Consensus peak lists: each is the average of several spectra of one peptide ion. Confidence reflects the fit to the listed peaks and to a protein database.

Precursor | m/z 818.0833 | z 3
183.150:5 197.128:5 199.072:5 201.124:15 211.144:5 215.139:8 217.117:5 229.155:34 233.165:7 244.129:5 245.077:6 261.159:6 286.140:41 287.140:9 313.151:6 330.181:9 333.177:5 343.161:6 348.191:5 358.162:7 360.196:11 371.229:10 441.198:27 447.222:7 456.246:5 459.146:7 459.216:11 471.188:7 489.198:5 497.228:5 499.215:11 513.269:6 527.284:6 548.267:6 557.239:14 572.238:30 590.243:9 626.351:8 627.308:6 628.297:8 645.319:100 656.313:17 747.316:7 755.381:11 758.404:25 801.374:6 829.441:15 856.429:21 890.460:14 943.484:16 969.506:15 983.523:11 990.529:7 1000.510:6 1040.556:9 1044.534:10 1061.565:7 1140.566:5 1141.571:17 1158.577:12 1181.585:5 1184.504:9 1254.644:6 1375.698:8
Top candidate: VADIGGITGSFYLNTNALPTNADK [99%]
Intensity explained: 49%
Bond coverage: 15 of 23
Labelled peaks: internal LP-CO at 183.150, internal IT-H2O at 197.128, internal LP at 211.144, internal IT at 215.139, y2-H2O+ at 244.129, b3+ at 286.140, internal TNA at 287.140, internal PTN at 313.151, y3+ at 333.177, internal DIGG at 343.161, y4+ at 447.222, b5+ at 456.246, internal PTNAD at 499.215, b6+ at 513.269, y5+ at 548.267, b7+ at 626.351, y6-H2O+ at 627.308, y6-NH3+ at 628.297, y6+ at 645.319, y7+ at 758.404, y8+ at 829.441, y9+ at 943.484, b11-H2O+ at 1000.510, y10+ at 1044.534, y11-H2O+ at 1140.566, y22++ at 1141.571, y11+ at 1158.577, b12+ at 1181.585, y12-NH3+ at 1254.644

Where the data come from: Origin (species): Escherichia coli. Fragmentation method: HCD.